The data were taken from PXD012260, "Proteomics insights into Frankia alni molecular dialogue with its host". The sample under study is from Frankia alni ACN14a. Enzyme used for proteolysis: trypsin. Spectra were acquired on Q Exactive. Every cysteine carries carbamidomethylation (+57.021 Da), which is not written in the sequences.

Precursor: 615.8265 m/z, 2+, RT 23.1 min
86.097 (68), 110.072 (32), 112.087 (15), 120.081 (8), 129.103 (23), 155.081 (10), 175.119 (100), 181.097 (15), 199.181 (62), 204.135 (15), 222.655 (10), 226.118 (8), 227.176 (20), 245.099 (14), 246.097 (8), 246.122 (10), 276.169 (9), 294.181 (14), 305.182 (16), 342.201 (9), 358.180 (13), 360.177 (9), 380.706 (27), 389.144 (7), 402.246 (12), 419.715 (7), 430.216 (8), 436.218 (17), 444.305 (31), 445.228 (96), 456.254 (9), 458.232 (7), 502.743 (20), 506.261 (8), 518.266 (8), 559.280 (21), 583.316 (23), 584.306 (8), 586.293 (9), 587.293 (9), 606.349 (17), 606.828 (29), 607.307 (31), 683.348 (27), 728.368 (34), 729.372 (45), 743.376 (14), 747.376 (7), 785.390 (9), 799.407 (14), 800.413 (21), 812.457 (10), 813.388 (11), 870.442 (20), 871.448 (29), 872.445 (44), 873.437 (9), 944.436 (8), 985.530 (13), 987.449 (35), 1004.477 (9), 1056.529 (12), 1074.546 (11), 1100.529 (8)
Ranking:
1. LLDENSDLRR (0.99)
Molecular formula: C50H87N17O19 | Monoisotopic mass: 1229.6364 Da | Precursor error: +1.7 ppm | Intensity explained: 51% | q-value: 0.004 | Protein match: Cell wall synthesis protein Wag31 (FRAAL2205, Q0RNN2) | Neutral mass: 1229.638 Da | Order not fixed by the main ion series: N5-D7, L8-R9
Fragment matches:
86.097 68 Imm-L/I
110.072 32 ?
112.087 15 Imm-R-NH3
120.081 8 ?
129.103 23 ?
155.081 10 ?
175.119 100 y1+
181.097 15 ?
199.181 62 a2+
204.135 15 ?
222.655 10 ?
226.118 8 ?
227.176 20 b2+
245.099 14 ?
246.097 8 ?
246.122 10 ?
276.169 9 ?
294.181 14 ?
305.182 16 ?
342.201 9 b3+
358.180 13 ?
360.177 9 ?
380.706 27 y6++
389.144 7 ?
402.246 12 ?
419.715 7 ?
430.216 8 ?
436.218 17 y7-H2O++
444.305 31 y3+
445.228 96 y7++
456.254 9 ?
458.232 7 ?
502.743 20 y8++
506.261 8 ?
518.266 8 ?
559.280 21 y9++
583.316 23 ?
584.306 8 ?
586.293 9 ?
587.293 9 ?
606.349 17 ?
606.828 29 precursor-H2O++
607.307 31 precursor-NH3++
683.348 27 ?
728.368 34 ?
729.372 45 ?
743.376 14 y6-NH3+
747.376 7 ?
785.390 9 ?
799.407 14 ?
800.413 21 ?
812.457 10 ?
813.388 11 ?
870.442 20 ?
871.448 29 y7-H2O+
872.445 44 ?
873.437 9 ?
944.436 8 ?
985.530 13 ?
987.449 35 y8-NH3+
1004.477 9 y8+
1056.529 12 b9+
1074.546 11 ?
1100.529 8 y9-NH3+
Probable co-eluting peptide: M(+15.99)PLAAPAAQADR (2+, m/z 614.31): b3+ 358.180, y7+ 728.368, y8+ 799.407, y9+ 870.442